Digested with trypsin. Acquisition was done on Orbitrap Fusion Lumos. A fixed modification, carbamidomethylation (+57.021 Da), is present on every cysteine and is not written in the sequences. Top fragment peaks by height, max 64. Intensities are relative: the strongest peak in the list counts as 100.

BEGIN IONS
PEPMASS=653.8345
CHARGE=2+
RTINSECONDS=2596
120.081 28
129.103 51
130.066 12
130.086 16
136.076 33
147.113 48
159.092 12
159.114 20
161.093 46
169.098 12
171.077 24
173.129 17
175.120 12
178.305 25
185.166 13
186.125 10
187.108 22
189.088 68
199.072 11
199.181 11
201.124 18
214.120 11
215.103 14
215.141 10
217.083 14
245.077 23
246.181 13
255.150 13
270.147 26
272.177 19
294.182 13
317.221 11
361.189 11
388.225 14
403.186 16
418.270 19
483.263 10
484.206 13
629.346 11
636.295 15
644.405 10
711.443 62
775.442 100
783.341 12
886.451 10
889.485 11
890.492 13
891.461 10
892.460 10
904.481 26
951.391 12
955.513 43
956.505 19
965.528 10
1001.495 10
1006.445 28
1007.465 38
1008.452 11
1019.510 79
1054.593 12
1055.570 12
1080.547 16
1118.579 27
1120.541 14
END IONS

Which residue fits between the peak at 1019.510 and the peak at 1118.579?
The gap amounts to 99.069; the matching residue is valine (V) at residue mass 99.068.

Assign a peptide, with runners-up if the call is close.
TSVN[+0.9840]EPM[+15.9949]LTGIK
Match confidence: 98%
Alternative assignments: nothing close

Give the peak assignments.
129.10 y1-H2O
130.09 y1-NH3
147.11 y1
161.09 a2
171.08 b2-H2O
189.09 b2
270.15 b3-H2O
317.22 y3
388.23 y7^2+
403.19 b4
418.27 y4
711.44 y7-CH4SO
775.44 y7
904.48 y8
955.51 y9-CH4SO
1001.50 y9-H2O
1019.51 y9
1118.58 y10

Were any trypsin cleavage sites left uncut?
No missed sites.

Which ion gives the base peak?
It is y7 at m/z 775.442: the last 7 residues (PMLTGIK), charge 1+.

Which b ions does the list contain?
b2 and b4.